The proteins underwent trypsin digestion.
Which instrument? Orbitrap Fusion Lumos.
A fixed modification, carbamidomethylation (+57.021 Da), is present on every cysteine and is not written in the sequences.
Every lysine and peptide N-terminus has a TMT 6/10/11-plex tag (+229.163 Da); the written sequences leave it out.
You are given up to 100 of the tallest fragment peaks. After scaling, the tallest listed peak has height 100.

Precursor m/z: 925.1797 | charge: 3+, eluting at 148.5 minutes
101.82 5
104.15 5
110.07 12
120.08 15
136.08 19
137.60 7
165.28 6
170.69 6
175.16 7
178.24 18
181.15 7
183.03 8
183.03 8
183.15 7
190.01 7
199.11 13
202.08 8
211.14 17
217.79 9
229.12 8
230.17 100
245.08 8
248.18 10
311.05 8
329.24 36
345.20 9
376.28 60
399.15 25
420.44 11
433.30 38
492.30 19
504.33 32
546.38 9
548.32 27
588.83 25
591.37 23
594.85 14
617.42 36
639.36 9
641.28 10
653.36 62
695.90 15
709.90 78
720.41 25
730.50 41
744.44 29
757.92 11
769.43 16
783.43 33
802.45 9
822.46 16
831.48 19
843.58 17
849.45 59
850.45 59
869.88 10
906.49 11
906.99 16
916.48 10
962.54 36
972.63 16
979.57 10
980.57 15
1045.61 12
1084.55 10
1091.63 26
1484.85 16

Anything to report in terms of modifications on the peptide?
Modified: yes (deamidation on N16).

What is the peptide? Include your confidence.
DKPVYDELFYTLSPVN(deam)GK
Confidence: 99%

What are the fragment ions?
376.28 y1; 433.30 y2; 548.32 y3; 744.44 y5; 831.48 y6; 1045.61 y8; 345.20 b1; 588.83 b6^2; 653.36 b7^2; 709.90 b8^2; 783.43 b9^2; 120.08 F immonium; 136.08 Y immonium; 230.17 whole tag